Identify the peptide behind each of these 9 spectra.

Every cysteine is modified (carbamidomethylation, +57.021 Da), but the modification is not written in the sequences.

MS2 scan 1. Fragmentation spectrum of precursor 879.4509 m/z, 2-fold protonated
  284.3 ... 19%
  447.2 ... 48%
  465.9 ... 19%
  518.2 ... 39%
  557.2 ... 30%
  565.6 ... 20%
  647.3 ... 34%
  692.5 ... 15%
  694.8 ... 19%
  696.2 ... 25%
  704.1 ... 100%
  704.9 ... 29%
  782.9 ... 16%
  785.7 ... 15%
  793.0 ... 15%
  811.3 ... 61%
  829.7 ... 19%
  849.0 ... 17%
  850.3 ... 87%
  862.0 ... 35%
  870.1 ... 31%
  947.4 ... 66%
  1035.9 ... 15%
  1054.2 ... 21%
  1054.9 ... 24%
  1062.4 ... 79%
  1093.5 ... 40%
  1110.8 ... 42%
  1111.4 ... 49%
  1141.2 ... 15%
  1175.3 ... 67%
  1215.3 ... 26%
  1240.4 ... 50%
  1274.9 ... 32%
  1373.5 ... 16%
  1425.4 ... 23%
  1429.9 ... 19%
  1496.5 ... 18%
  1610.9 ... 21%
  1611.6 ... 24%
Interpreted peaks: 447.2 -> y4 | 518.2 -> y5 | 647.3 -> y6 | 704.1 -> y7 | 947.4 -> y9 | 1062.4 -> y10 | 1175.3 -> y11 | 1373.5 -> y13 | 696.2 -> b7 | 811.3 -> b8 | 1054.2 -> b10 | 1111.4 -> b11 | 1240.4 -> b12 | 1425.4 -> b14 | 1496.5 -> b15 | 1611.6 -> b16 | 850.3 -> b9-H2O | 1093.5 -> b11-H2O | 870.1 -> precursor-H2O 2+ | 704.9 -> y7 iso1
Proposed sequence: TVALVVLDGWGEANADK, confident

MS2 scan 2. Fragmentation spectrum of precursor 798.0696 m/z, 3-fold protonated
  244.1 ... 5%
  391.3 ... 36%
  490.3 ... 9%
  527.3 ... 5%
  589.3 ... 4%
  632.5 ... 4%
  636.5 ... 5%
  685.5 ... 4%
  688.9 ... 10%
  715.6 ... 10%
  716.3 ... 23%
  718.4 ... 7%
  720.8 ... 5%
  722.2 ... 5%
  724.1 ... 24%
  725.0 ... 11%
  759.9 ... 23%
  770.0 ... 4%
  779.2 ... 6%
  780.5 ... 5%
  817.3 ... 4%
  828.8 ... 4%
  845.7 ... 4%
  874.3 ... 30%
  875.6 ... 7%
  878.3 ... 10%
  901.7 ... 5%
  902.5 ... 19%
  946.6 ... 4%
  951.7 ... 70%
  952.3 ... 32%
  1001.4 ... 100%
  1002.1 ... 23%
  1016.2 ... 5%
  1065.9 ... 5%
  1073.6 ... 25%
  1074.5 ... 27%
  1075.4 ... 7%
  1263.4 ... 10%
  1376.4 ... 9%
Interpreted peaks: 244.1 -> y2 | 391.3 -> y3 | 490.3 -> y4 | 589.3 -> y5 | 817.3 -> y7 | 874.3 -> y8 | 1073.6 -> y21 2+ | 1263.4 -> b12 | 632.5 -> b12 2+ | 1376.4 -> b13 | 688.9 -> b13 2+ | 724.1 -> b14 2+ | 759.9 -> b15 2+ | 845.7 -> b17 2+ | 902.5 -> b18 2+ | 951.7 -> b19 2+ | 1001.4 -> b20 2+ | 715.6 -> b14-H2O 2+ | 779.2 -> b16-H2O 2+ | 1065.9 -> b21-H2O 2+
Proposed sequence: VFPDGAGEDFVEIAAGDLVVFPK, probable

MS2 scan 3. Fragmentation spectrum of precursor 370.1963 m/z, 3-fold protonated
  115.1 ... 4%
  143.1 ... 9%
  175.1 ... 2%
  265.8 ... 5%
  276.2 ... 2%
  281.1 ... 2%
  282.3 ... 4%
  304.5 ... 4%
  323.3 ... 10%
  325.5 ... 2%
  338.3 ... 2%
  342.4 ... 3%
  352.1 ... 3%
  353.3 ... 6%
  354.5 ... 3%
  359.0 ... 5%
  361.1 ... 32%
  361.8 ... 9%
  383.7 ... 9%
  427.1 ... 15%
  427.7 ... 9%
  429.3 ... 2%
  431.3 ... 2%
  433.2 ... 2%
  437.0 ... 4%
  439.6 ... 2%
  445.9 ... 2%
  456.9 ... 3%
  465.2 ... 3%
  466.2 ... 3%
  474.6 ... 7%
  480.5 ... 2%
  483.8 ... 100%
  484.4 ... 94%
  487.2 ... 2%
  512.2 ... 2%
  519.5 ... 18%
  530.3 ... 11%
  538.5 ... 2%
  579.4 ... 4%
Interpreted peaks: 433.2 -> y3 | 530.3 -> y4 | 265.8 -> y4 2+ | 383.7 -> y6 2+ | 427.1 -> y7 2+ | 483.8 -> y8 2+ | 323.3 -> y8 3+ | 519.5 -> y9 2+ | 143.1 -> b2 | 579.4 -> b6 | 115.1 -> a2
Proposed sequence: AALSHVPEER, confident

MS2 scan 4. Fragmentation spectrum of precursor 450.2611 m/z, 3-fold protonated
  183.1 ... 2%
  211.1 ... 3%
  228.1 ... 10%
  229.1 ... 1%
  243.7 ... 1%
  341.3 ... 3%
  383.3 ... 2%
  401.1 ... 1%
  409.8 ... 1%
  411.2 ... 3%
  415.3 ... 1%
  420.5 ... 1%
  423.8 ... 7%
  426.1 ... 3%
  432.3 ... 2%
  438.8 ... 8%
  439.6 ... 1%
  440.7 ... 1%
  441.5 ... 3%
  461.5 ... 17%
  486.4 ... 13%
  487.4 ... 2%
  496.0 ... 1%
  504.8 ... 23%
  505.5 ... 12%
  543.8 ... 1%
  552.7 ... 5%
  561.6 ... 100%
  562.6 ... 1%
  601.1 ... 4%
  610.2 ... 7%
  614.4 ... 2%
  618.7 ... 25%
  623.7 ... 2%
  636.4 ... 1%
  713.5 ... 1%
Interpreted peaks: 486.4 -> y4 | 426.1 -> y7 2+ | 461.5 -> y8 2+ | 504.8 -> y9 2+ | 561.6 -> y10 2+ | 618.7 -> y11 2+ | 228.1 -> b2 | 341.3 -> b3 | 432.3 -> b8 2+ | 211.1 -> b2-NH3 | 487.4 -> y4 iso1
Proposed sequence: LNLSAHVQPITR, confident

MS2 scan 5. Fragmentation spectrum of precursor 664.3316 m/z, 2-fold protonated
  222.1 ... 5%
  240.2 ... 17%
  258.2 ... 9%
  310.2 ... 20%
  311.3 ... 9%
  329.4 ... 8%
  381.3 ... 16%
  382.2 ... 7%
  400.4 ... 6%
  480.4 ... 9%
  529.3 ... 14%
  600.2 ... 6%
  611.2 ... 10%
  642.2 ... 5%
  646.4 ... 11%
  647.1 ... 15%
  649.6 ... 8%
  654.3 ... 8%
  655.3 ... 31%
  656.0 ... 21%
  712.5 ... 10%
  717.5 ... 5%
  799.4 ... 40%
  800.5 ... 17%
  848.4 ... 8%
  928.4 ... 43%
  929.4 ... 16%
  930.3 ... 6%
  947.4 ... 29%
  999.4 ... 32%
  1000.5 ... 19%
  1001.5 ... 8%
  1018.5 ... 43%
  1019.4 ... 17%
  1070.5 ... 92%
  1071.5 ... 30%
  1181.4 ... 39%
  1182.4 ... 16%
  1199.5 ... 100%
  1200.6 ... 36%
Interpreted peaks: 310.2 -> y2 | 381.3 -> y3 | 480.4 -> y4 | 611.2 -> y5 | 712.5 -> y6 | 799.4 -> y7 | 400.4 -> y7 2+ | 928.4 -> y8 | 999.4 -> y9 | 1070.5 -> y10 | 1199.5 -> y11 | 600.2 -> y11 2+ | 258.2 -> b2 | 529.3 -> b5 | 717.5 -> b7 | 848.4 -> b8 | 947.4 -> b9 | 1018.5 -> b10 | 1181.4 -> b11 | 240.2 -> b2-H2O | 655.3 -> precursor-H2O 2+ | 800.5 -> y7 iso1 | 1019.4 -> b10 iso1 | 1071.5 -> y10 iso1 | 1182.4 -> b11 iso1 | 1200.6 -> y11 iso1
Proposed sequence: KEAAESTMVAYK, confident

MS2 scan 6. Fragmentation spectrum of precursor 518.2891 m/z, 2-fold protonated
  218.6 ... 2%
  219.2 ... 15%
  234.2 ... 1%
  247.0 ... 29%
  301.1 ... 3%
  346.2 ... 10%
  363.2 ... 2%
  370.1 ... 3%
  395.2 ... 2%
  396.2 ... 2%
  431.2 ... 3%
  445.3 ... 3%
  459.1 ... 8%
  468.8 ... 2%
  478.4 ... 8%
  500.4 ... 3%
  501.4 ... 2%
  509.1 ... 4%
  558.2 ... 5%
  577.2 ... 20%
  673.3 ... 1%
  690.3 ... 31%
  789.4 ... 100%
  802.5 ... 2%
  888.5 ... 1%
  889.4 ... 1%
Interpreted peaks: 478.4 -> y4 | 577.2 -> y5 | 690.3 -> y6 | 789.4 -> y7 | 395.2 -> y7 2+ | 247.0 -> b2 | 346.2 -> b3 | 459.1 -> b4 | 558.2 -> b5 | 219.2 -> a2 | 431.2 -> a4 | 509.1 -> precursor-H2O 2+
Proposed sequence: FVVIVDESK, confident

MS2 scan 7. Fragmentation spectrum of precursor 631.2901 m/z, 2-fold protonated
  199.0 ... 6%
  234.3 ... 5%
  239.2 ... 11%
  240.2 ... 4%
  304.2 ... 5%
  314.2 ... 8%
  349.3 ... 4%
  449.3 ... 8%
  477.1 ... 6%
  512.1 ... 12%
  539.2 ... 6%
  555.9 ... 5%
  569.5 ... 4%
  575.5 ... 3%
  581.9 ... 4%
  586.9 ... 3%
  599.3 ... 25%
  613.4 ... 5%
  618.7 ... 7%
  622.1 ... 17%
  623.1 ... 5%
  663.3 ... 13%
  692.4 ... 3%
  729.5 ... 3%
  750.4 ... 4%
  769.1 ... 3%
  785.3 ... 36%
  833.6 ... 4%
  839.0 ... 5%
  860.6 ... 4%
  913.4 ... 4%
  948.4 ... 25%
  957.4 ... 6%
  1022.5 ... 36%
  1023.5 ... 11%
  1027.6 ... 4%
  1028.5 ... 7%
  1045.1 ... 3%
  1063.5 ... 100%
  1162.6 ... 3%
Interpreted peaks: 234.3 -> y2 | 349.3 -> y3 | 512.1 -> y4 | 599.3 -> y5 | 785.3 -> y6 | 948.4 -> y7 | 1063.5 -> y8 | 1162.6 -> y9 | 581.9 -> y9 2+ | 199.0 -> b2 | 314.2 -> b3 | 663.3 -> b5 | 750.4 -> b6 | 913.4 -> b7 | 1028.5 -> b8 | 449.3 -> a4 | 622.1 -> precursor-H2O 2+
Proposed sequence: VVDYWSYDSK, confident

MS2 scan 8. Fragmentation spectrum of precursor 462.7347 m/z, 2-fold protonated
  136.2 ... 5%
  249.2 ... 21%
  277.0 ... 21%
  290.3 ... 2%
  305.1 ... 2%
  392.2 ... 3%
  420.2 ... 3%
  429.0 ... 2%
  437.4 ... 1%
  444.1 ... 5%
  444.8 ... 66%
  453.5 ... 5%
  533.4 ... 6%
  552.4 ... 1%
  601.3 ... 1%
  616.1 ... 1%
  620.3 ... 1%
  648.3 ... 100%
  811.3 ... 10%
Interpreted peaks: 305.1 -> y3 | 420.2 -> y4 | 533.4 -> y5 | 648.3 -> y6 | 811.3 -> y7 | 277.0 -> b2 | 392.2 -> b3 | 620.3 -> b5 | 249.2 -> a2 | 453.5 -> precursor-H2O 2+ | 136.2 -> imm(Y)
Proposed sequence: LYDLDASK, confident

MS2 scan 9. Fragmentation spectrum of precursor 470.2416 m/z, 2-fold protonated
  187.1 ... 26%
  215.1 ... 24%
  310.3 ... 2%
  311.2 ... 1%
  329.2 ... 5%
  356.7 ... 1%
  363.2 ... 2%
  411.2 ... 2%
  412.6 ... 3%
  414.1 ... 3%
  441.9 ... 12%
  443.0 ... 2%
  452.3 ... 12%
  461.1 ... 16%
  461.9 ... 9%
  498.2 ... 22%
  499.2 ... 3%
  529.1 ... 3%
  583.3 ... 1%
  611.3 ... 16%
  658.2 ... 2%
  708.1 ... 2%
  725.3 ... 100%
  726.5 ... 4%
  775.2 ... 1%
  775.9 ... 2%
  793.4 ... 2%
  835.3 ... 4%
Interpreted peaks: 310.3 -> y2 | 411.2 -> y3 | 498.2 -> y4 | 611.3 -> y5 | 725.3 -> y6 | 412.6 -> y7 2+ | 215.1 -> b2 | 329.2 -> b3 | 793.4 -> b7 | 187.1 -> a2 | 461.1 -> precursor-H2O 2+ | 499.2 -> y4 iso1 | 726.5 -> y6 iso1
Proposed sequence: DVNLSTYK, confident

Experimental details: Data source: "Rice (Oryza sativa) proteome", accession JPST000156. Origin (species): Oryza sativa. Proteins were subjected to digestion with trypsin. Instrument = LTQ Orbitrap. Fragment masses are of low resolution, good to about 0.5 m/z.